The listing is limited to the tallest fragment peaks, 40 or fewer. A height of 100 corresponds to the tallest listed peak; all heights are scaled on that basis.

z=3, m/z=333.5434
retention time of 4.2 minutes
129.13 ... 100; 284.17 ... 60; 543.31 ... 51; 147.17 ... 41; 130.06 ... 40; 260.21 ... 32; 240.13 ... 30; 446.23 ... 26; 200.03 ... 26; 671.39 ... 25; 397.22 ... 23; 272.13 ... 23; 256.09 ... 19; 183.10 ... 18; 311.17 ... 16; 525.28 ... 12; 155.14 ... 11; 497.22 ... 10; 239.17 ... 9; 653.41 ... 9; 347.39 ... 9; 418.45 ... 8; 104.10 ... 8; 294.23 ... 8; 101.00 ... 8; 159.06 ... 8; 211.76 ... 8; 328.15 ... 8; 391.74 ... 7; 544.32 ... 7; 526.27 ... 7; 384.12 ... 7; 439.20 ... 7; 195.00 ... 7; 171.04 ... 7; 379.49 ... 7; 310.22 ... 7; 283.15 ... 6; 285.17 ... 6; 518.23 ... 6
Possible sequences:
1. KAQKPWLK | 0.99
PTMs: none; Chemical formula: C48H79N13O10; Theoretical neutral mass: 997.6073 Da; Mass error: +1.1 ppm; Share of listed intensity explained: 55%; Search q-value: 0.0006; From protein: Protein kinase C and casein kinase substrate in neurons protein 3 (PACSIN3, Q9UKS6); Protein's organism: Homo sapiens; Precursor neutral mass: 997.608 Da; Order taken from the database: K1-A2
Annotated peaks:
129.13 ... 100 "y1-H2O"; 284.17 ... 60 "none"; 543.31 ... 51 "y4"; 147.17 ... 41 "y1"; 130.06 ... 40 "none"; 260.21 ... 32 "y2"; 240.13 ... 30 "none"; 446.23 ... 26 "y3"; 200.03 ... 26 "b2"; 671.39 ... 25 "y5"; 397.22 ... 23 "none"; 272.13 ... 23 "y4++"; 256.09 ... 19 "none"; 183.10 ... 18 "b2-NH3"; 311.17 ... 16 "b3-NH3"; 525.28 ... 12 "none"; 155.14 ... 11 "none"; 497.22 ... 10 "none"; 239.17 ... 9 "none"; 653.41 ... 9 "none"; 347.39 ... 9 "none"; 418.45 ... 8 "none"; 104.10 ... 8 "none"; 294.23 ... 8 "none"; 101.00 ... 8 "a1 or b2++"; 159.06 ... 8 "imm W"; 211.76 ... 8 "none"; 328.15 ... 8 "b3"; 391.74 ... 7 "none"; 544.32 ... 7 "y4 isotope"; 526.27 ... 7 "none"; 384.12 ... 7 "none"; 439.20 ... 7 "b4-NH3"; 195.00 ... 7 "none"; 171.04 ... 7 "none"; 379.49 ... 7 "none"; 310.22 ... 7 "b3-H2O"; 283.15 ... 6 "none"; 285.17 ... 6 "none"; 518.23 ... 6 "none"

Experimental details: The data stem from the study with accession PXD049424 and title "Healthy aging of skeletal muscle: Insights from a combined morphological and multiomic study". Sample from Homo sapiens. Experimental condition: material: skeletal muscle biopsy; clinical group: healthy (no neuromuscular disorder); extract: whole tissue protein lysate, tryptic digest. Proteins were subjected to digestion with trypsin. MS2 spectra: HCD, acquired on Orbitrap Fusion Lumos. Fragment masses are of low resolution, good to about 0.5 m/z.